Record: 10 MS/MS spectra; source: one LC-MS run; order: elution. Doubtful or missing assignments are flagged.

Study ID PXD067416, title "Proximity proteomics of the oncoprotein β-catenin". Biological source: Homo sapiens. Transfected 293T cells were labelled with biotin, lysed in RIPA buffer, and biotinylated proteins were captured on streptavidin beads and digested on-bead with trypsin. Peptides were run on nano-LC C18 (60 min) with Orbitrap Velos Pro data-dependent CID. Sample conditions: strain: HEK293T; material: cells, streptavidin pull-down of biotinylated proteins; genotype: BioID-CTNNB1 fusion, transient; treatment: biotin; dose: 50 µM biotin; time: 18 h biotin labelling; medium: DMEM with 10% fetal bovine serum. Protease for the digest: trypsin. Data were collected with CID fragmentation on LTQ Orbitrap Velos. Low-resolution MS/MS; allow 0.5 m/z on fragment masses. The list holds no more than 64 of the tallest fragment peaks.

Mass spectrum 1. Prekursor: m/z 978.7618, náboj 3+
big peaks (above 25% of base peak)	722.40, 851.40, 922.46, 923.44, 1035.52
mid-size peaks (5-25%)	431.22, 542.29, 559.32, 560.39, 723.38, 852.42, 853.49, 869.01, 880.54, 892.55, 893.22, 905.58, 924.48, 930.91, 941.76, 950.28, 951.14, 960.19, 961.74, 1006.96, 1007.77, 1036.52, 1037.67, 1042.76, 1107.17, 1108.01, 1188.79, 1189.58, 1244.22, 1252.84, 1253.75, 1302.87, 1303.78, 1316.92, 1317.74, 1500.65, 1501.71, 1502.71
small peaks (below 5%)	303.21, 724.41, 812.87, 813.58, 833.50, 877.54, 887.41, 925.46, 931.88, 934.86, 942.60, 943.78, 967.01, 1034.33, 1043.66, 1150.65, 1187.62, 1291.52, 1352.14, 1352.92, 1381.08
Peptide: unassigned

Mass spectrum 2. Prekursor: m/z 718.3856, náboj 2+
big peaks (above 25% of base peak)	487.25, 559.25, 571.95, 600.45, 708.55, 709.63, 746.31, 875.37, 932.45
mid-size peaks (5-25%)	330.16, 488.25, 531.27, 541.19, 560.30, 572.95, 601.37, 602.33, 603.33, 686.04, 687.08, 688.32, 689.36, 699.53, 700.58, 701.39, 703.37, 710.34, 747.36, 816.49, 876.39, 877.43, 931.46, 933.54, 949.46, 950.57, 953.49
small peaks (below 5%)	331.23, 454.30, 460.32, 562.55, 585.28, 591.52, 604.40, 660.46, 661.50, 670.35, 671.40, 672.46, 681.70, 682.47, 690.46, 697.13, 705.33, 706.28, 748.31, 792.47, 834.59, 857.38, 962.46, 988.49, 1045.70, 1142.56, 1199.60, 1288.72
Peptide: QALGLHLTDPSQR
Probability: 0.99
Close rivals: none
Modified residues: none; Precursor error: -0.9 ppm; Bond coverage: 4 of 12
Marked peaks:
487.25	y4
488.25	y4 isotope
585.28	y5-NH3
603.33	b6-NH3
604.40	b6-NH3 isotope
703.37	y6
709.63	p-H2O 2+
834.59	b8
931.46	b9-H2O
932.45	b9-NH3
933.54	b9-NH3 isotope
949.46	b9
950.57	b9 isotope
953.49	y8

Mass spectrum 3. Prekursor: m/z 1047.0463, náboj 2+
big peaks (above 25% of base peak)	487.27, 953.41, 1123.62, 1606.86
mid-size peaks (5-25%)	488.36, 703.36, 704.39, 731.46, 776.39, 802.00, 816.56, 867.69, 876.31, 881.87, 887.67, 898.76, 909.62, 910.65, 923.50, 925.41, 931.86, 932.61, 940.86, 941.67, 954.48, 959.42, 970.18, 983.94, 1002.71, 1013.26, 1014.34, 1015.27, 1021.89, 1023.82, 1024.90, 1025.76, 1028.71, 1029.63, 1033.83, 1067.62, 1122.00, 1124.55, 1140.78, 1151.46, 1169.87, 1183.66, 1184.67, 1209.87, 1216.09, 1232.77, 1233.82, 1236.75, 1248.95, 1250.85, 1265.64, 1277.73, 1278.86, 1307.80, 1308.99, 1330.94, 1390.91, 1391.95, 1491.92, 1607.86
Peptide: IVEAGGMQALGLHLTDPSQR
Probability: 0.99
Close rivals: none
Modified residues: none; Precursor error: +2.2 ppm; Bond coverage: 8 of 19
Marked peaks:
487.27	y4
488.36	y4 isotope
703.36	y6
704.39	y6 isotope
816.56	y7
953.41	y8
954.48	y8 isotope
1123.62	y10
1124.55	y10 isotope
1140.78	b12
1236.75	y11
1277.73	b13
1278.86	b13 isotope
1307.80	y12
1308.99	y12 isotope
1390.91	b14
1391.95	b14 isotope
1491.92	b15
1606.86	b16
1607.86	b16 isotope

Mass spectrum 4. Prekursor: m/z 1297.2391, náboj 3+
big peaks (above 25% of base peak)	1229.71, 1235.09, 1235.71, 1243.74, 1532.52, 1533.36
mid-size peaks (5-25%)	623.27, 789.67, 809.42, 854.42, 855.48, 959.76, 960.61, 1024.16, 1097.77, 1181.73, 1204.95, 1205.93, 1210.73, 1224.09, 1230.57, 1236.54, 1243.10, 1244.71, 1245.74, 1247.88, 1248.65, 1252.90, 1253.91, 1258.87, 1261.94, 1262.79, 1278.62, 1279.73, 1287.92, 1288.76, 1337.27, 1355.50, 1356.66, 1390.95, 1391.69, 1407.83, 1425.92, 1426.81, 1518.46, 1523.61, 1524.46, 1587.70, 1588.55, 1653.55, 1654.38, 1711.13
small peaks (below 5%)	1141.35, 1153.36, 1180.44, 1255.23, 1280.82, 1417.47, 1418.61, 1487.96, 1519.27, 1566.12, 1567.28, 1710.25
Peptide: DAPWNNQPDAAWN(+0.98)SQFEGPWNSQHEQPPWGGGQR
Probability: 0.30
Close rivals: DAPWNNQPDAAWNSQFEGPWNSQHEQPPWGGGQR as its M+1 isotope (prob. 0.15); DAPWNNQPDAAWNSQFEGPWN(+0.98)SQHEQPPWGGGQR (prob. 0.15); DAPWNNQPDAAWNSQFEGPWNSQ(+0.98)HEQPPWGGGQR (prob. 0.10)
Marked peaks under the best match:
854.42	y8
855.48	y8 isotope
959.76	y17 2+
1024.16	y18 2+
1097.77	y19 2+
1180.44	b11
1204.95	y21 2+ or b21-H2O 2+
1235.09	y32 3+
1262.79	y22 2+
1355.50	y23 2+
1390.95	y24 2+
1426.81	y25 2+
1532.52	y27 2+
1567.28	b27 2+
1587.70	y28-H2O 2+
1653.55	y29 2+
1711.13	y30 2+

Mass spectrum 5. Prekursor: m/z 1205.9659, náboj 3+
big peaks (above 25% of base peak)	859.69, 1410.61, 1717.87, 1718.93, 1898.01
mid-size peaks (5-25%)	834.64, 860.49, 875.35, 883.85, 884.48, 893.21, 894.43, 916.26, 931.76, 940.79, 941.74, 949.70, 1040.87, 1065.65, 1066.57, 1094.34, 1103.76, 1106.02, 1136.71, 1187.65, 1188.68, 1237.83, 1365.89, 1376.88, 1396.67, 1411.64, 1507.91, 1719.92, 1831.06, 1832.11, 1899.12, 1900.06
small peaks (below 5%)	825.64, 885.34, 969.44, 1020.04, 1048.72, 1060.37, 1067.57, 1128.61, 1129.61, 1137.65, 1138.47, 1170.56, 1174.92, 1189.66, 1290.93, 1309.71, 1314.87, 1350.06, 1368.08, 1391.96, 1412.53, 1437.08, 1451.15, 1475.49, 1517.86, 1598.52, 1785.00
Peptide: MPIEIEQKPAQFATTVLPPIPANSFQLESDFR as its M+1 isotope
Probability: 0.65
Close rivals: MPIEIEQKPAQFATTVLPPIPAN(+0.98)SFQLESDFR (prob. 0.15)
The extra dalton could be deamidation or an isotope peak.
Marked peaks under the best match:
834.64	b15-H2O 2+
859.69	y15 2+
893.21	b16 2+
940.79	b17-H2O 2+
949.70	b17 2+
969.44	b8
1128.61	y9
1410.61	y12
1411.64	y12 isotope
1717.87	y15
1718.93	y15 isotope
1785.00	b16
1831.06	y16
1832.11	y16 isotope
1898.01	b17
1899.12	b17 isotope

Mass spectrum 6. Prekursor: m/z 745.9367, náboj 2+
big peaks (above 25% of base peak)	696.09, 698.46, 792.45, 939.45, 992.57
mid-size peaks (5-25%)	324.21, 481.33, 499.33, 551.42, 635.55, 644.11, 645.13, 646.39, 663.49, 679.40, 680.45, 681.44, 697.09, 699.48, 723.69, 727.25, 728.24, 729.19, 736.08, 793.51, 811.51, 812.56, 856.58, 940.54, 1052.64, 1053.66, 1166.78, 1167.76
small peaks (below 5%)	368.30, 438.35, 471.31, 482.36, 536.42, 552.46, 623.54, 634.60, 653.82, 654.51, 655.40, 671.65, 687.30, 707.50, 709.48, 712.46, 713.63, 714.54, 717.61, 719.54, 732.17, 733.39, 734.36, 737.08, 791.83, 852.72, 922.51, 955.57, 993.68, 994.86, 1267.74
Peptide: GLNTIPLFVQLLY
Probability: 0.25
Close rivals: none
Marked peaks:
368.30	b4-H2O
471.31	a5
481.33	b5-H2O
499.33	b5
536.42	y4
635.55	y5
709.48	b7
856.58	b8
955.57	b9
992.57	y8
993.68	y8 isotope

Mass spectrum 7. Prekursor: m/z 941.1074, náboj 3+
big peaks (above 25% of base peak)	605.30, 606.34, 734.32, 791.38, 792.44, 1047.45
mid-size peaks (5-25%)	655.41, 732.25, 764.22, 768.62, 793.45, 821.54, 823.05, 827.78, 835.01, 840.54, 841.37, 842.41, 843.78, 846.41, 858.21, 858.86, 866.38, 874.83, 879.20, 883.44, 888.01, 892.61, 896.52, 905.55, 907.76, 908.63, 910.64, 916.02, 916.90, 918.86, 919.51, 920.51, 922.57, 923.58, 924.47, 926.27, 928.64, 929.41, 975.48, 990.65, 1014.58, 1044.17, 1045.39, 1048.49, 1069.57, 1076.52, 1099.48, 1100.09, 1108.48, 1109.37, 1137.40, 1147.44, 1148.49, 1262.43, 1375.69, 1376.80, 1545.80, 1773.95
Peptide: TEPM(+15.99)AWNETADLGLDIGAQGEPLGYR as its M+1 isotope
Probability: 0.90
Close rivals: none
Modified residues: oxidation on M4; Bond coverage: 14 of 25
Marked peaks:
605.30	y5
606.34	y5 isotope
732.25	b6
734.32	y6
791.38	y7
792.44	y7 isotope
846.41	b7
916.02	b17 2+
919.51	y8
920.51	y8 isotope
975.48	b8
1044.17	b20 2+
1047.45	y10
1048.49	y10 isotope
1076.52	b9
1099.48	b21-H2O 2+
1108.48	b21 2+
1147.44	b10
1148.49	b10 isotope
1262.43	b11
1375.69	b12
1545.80	b14

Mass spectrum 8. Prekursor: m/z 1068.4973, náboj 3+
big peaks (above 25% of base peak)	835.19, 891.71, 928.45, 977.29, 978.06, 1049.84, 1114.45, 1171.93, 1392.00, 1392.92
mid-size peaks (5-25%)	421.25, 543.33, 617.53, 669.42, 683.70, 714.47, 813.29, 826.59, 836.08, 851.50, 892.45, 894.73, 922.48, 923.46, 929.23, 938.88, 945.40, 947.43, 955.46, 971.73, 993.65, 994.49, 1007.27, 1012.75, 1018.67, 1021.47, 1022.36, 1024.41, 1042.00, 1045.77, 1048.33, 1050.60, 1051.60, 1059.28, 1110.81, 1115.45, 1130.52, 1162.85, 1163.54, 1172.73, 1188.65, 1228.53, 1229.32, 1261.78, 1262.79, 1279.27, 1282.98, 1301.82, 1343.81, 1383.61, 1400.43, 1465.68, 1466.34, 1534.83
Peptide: AAMFPETLDEGMQIPSTQ(+0.98)FDAAHPTNVQR
Probability: 0.40
Close rivals: AAMFPETLDEGMQ(+0.98)IPSTQFDAAHPTNVQR (prob. 0.25)
Positional isomers that this scan does not fully resolve.
Marked peaks under the best match:
421.25	b4
617.53	y5
714.47	y6
826.59	y15-H2O 2+
835.19	y15 2+
851.50	y7
922.48	y8
928.45	y25 3+
993.65	y9
1012.75	y18-H2O 2+
1021.47	y18 2+ or y27 3+
1049.84	y19 2+
1114.45	y20 2+
1171.93	y21 2+
1228.53	y22 2+
1279.27	y23 2+
1343.81	y24 2+
1392.00	y25 2+
1465.68	y26 2+
1534.83	b14

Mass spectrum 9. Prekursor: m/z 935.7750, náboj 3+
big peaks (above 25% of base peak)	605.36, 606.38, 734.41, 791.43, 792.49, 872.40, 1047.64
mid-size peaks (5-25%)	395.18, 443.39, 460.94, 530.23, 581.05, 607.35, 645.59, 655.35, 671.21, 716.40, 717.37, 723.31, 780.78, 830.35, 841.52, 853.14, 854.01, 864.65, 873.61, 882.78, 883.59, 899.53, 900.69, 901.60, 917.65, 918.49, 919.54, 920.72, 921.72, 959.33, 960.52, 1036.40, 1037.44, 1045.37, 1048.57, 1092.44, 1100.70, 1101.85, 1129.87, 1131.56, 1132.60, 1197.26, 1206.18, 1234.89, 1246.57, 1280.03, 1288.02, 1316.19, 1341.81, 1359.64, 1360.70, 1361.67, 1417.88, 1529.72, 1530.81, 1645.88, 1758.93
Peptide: TEPMAWNETADLGLDIGAQ(+0.98)GEPLGYR
Probability: 0.40
Close rivals: TEPMAWNETADLGLDIGAQGEPLGYR as its M+1 isotope (prob. 0.05)
The extra dalton could be deamidation or an isotope peak.
Marked peaks under the best match:
395.18	y3
460.94	y8 2+
530.23	b5
605.36	y5
606.38	y5 isotope
716.40	b6 or y6-H2O
734.41	y6
780.78	y15 2+
791.43	y7
830.35	b7
864.65	y17-H2O 2+
959.33	b8
960.52	b8 isotope
1045.37	y20 2+
1048.57	y10
1131.56	b10
1197.26	b23-H2O 2+
1206.18	b23 2+
1234.89	b24 2+
1246.57	b11
1288.02	y24 2+
1316.19	b25 2+
1359.64	b12
1360.70	b12 isotope
1529.72	b14

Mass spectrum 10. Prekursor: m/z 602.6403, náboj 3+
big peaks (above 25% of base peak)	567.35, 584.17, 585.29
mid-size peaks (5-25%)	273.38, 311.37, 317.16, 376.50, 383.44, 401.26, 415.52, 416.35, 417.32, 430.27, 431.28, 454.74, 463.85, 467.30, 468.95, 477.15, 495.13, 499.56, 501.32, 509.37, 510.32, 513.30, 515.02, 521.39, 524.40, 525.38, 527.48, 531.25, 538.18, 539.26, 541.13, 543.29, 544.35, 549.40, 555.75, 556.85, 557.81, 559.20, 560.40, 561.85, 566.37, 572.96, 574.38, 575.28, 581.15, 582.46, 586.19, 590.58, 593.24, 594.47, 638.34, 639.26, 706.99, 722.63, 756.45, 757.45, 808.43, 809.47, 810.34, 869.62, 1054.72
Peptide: TGDAAQIVIGAGINMAM(+15.99)R as its M+1 isotope
Probability: 0.55
Close rivals: none
Marked peaks:
317.16	a4
463.85	b10 2+
468.95	y9 2+
499.56	b11 2+
524.40	y4
525.38	y10 2+
584.17	b13 2+
638.34	y5
706.99	b15 2+
756.45	b8
757.45	b8 isotope
808.43	y7
809.47	y7 isotope
869.62	b9
1054.72	b12